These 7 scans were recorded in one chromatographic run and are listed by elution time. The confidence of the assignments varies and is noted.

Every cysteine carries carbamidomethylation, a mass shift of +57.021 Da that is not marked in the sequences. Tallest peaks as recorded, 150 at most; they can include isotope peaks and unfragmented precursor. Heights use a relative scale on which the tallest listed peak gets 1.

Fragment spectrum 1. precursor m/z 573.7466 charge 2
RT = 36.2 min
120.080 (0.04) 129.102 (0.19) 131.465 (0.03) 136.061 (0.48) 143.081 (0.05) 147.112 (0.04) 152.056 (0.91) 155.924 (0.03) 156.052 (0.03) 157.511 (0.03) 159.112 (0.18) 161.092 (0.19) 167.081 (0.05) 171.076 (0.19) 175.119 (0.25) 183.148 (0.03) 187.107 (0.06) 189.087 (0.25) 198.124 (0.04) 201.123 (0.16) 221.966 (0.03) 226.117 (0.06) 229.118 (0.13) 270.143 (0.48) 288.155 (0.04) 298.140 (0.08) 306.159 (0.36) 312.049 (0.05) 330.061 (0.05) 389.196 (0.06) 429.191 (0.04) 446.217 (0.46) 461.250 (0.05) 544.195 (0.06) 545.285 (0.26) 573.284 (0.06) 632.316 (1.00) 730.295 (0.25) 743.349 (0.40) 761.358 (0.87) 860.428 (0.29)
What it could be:
#1 TSVESVGT[Phospho]MR 99%
Mods: phosphorylation on T8
Bond coverage: 6 of 9
Residues the ladder does not order: T1-S2, S5-V6, G7-T8
Assigned peaks:
mz,ion
159.112,internal SV-28
161.092,a2
171.076,b2-18
175.119,y1
187.107,internal SV
189.087,b2
201.123,internal VE-28
229.118,internal VE
270.143,b3-18
288.155,b3
306.159,y2
389.196,y3-98
446.217,y4-98
544.195,y4
545.285,y5-98
632.316,y6-98
730.295,y6
743.349,b8-98
761.358,y7-98
860.428,y8-98

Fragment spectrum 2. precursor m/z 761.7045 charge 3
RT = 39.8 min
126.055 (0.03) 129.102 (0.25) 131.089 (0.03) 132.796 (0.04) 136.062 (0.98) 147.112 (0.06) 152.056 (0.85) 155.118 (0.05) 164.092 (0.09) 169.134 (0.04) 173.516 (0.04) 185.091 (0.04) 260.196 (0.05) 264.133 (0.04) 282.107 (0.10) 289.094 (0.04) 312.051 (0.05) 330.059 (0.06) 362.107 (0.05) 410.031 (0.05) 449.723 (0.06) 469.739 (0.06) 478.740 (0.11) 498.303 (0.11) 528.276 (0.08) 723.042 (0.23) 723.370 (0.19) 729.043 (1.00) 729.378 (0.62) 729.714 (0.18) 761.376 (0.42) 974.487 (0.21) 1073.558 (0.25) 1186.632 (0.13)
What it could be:
#1 RLIDSSGSASVLTHS[Phospho]SSGNSLK 30%
#2 RLIDSSGSASVLTHSS[Phospho]SGNSLK 20%
#3 RLIDSSGSASVLTHSSS[Phospho]GNSLK 20%
#4 RLIDSSGSASVLTHSSSGNS[Phospho]LK 20%
These differ only in where the modification sits.
Assigned peaks for the first candidate:
mz,ion
129.102,y1-18
147.112,y1
260.196,y2
449.723,y9-98^2
478.740,b10-18^2
498.303,b4
528.276,b11-18^2
729.043,p-98^3
729.378,p-98^3 M+1
729.714,p-98^3 M+2
974.487,b10
1073.558,b11
1186.632,b12

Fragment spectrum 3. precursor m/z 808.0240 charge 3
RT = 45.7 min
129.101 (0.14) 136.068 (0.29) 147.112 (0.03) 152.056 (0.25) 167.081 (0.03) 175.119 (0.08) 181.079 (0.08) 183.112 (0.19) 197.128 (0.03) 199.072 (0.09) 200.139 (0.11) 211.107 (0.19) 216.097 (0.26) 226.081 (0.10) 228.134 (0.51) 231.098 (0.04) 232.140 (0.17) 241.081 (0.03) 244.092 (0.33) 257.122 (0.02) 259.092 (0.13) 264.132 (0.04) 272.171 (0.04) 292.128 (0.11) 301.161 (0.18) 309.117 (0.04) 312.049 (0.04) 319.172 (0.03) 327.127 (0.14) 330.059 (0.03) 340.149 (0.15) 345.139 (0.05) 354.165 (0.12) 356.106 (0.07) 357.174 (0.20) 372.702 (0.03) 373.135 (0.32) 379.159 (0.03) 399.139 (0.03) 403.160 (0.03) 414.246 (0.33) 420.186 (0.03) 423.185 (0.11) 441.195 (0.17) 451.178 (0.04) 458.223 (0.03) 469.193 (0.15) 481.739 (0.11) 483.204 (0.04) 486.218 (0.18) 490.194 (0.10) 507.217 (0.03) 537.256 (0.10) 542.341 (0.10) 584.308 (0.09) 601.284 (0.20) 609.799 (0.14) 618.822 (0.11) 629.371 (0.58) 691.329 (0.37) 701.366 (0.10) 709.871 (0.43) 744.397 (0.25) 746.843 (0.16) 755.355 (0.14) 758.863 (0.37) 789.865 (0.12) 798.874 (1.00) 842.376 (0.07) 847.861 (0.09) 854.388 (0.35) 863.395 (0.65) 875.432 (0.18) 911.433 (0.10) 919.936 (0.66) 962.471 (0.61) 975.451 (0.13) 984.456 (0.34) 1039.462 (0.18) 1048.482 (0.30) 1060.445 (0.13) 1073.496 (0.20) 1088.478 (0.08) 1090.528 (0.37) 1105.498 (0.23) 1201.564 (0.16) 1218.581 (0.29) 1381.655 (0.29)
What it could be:
#1 INEELESQYQQSMDSKLS[Phospho]GR 99%
Mods: phosphorylation on S18
Bond coverage: 9 of 19
Residues the ladder does not order: I1-N2, L5-E6, S7-Q11, S12-M13, D14-L17
Assigned peaks:
mz,ion
175.119,y1
200.139,a2
211.107,b2-17
216.097,internal SQ
226.081,internal NE-18
228.134,b2
231.098,internal EE-28
232.140,y2
241.081,internal EE-18
244.092,internal NE
257.122,internal QQ
259.092,internal EE
264.132,internal QY-28
292.128,internal QY
301.161,y3-98
327.127,internal ESQ-18
340.149,b3-17
345.139,internal ESQ
357.174,b3
372.702,y7-98^2
373.135,internal NEE
379.159,internal SQY
399.139,y3
414.246,y4-98
420.186,internal QYQ
458.223,a4
469.193,b4-17
481.739,y9-98^2
486.218,b4
507.217,internal SQYQ
542.341,y5-98
609.799,y11-98^2
629.371,y6-98
691.329,y12-98^2
744.397,y7-98
755.355,y13-98^2
798.874,y14-98^2
842.376,y7
847.861,y14^2
863.395,y15-98^2
875.432,y8-98
919.936,y16-98^2
962.471,y9-98
984.456,y17-98^2
1060.445,y9
1088.478,b9-18
1090.528,y10-98
1218.581,y11-98
1381.655,y12-98

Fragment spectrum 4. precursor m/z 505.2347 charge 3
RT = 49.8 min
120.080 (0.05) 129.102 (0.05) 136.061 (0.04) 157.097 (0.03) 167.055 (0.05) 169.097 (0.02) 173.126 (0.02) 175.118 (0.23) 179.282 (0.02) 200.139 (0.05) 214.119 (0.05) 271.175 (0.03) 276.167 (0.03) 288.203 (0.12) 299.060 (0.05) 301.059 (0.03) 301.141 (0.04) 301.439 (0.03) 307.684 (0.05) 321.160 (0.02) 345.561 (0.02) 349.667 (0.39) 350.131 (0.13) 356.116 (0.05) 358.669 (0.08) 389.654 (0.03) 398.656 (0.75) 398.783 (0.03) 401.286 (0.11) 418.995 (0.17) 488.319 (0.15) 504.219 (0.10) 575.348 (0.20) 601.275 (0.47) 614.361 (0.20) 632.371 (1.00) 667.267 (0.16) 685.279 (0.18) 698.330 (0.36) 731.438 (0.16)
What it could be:
#1 VNS[Phospho]GDTEVGSSLLR 70%
#2 VNSGDT[Phospho]EVGSSLLR 30%
These differ only in where the modification sits.
Assigned peaks for the first candidate:
mz,ion
129.102,internal VG-28
157.097,internal VG
175.118,y1
214.119,b2
271.175,y2-17
288.203,y2
307.684,y6-18^2
401.286,y3
488.319,y4
575.348,y5
614.361,y6-18
632.371,y6
685.279,b7-98
731.438,y7

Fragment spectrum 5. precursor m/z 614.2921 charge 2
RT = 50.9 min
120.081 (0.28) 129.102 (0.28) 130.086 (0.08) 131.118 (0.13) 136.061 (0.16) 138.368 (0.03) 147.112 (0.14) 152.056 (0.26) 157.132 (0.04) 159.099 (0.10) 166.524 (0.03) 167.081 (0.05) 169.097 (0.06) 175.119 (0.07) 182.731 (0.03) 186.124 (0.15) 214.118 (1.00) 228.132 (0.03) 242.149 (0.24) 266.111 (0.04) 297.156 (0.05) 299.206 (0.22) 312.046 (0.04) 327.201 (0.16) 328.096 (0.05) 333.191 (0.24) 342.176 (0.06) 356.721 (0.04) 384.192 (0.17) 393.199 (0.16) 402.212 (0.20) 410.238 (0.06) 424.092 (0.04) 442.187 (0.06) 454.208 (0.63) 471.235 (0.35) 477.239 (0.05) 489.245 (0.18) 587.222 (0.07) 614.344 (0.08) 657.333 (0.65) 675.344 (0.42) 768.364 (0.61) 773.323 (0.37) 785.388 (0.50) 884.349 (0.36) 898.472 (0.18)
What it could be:
#1 GGVIQSVSS[Phospho]WK 85%
#2 GGVIQSVS[Phospho]SWK 15%
These differ only in where the modification sits.
Mods: phosphorylation on S9
Bond coverage: 6 of 10
Residues the ladder does not order: G1-V3, S6-V7, S8-S9
Assigned peaks for the first candidate:
mz,ion
129.102,y1-18
130.086,y1-17
147.112,y1
186.124,a3
214.118,b3
299.206,a4
327.201,b4
333.191,y2
402.212,y3-98
442.187,y7-18^2
489.245,y4-98
587.222,y4
675.344,y6-98
773.323,y6
884.349,y7-17

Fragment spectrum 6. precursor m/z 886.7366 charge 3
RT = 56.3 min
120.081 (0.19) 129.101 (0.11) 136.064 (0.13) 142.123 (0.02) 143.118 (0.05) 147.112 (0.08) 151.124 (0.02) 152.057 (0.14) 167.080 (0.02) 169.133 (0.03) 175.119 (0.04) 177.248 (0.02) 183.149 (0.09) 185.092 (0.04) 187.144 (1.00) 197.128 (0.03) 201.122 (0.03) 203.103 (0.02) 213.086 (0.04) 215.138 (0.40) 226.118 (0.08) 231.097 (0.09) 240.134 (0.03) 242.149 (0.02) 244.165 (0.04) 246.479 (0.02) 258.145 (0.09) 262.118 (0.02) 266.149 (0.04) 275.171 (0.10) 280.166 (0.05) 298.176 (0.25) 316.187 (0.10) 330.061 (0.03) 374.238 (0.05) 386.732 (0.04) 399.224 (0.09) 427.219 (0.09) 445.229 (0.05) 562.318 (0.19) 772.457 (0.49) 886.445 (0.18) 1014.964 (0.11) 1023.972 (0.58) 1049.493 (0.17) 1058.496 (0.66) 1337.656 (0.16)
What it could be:
#1 TLTEPS[Phospho]VDFNHSDDFTPISTVQK 75%
#2 TLTEPSVDFNHSDDFT[Phospho]PISTVQK 10%
#3 something else 15%
These differ only in where the modification sits.
Assigned peaks for the first candidate:
mz,ion
120.081,immonium F
129.101,y1-18
147.112,y1
187.144,a2
197.128,b2-18
201.122,internal IS
203.103,internal TE-28
213.086,internal TE-18
215.138,b2
231.097,internal TE
258.145,y2-17
262.118,internal FN
275.171,y2
298.176,b3-18
316.187,b3
374.238,y3
386.732,y7^2
399.224,internal TPIS
427.219,b4-18
445.229,b4
562.318,y5
772.457,y7
1058.496,y19-98^2
1337.656,y12

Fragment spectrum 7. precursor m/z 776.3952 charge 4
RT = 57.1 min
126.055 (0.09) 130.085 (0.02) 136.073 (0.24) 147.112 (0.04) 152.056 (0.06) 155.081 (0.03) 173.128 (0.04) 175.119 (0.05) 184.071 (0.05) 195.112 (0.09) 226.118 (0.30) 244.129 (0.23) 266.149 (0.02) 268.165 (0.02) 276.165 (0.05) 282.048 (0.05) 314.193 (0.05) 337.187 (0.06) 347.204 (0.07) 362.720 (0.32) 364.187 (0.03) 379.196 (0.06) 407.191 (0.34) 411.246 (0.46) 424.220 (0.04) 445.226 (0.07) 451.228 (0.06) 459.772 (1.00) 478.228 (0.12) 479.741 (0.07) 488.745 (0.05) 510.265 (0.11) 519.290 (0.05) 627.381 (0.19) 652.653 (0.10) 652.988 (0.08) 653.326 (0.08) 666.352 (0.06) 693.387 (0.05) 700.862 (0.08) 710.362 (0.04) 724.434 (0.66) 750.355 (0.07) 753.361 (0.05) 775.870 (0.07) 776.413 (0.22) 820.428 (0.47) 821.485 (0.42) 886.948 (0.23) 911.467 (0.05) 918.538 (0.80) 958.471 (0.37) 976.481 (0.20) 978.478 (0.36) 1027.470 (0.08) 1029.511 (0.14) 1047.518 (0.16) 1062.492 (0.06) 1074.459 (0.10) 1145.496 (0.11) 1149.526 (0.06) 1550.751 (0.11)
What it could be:
#1 NS[Phospho]PGLGSLVSPHGPHMPPAASIPPPPGLGGVK 85%
#2 something else 15%
Mods: phosphorylation on S2
Bond coverage: 6 of 31
Residues the ladder does not order: N1-S2, P3-I22, P26-V31
Assigned peaks:
mz,ion
130.085,y1-17
147.112,y1
155.081,internal PG
184.071,b2-98
195.112,internal PP
266.149,internal PPA
268.165,internal PGL
282.048,b2
314.193,y7^2
337.187,internal PPAA
362.720,y8^2
411.246,y9^2
424.220,internal PPAAS
451.228,b5-98
459.772,y10^2
519.290,internal PPPGLG
627.381,y7
710.362,b15-98^2
724.434,y8
821.485,y9
918.538,y10
1027.470,b21-18^2
1550.751,b16-98

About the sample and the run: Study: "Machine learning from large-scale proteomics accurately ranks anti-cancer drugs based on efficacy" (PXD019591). Species of origin: Homo sapiens. Experimental condition: material: cancer cell line. Protease: trypsin. Measured on Q Exactive Plus.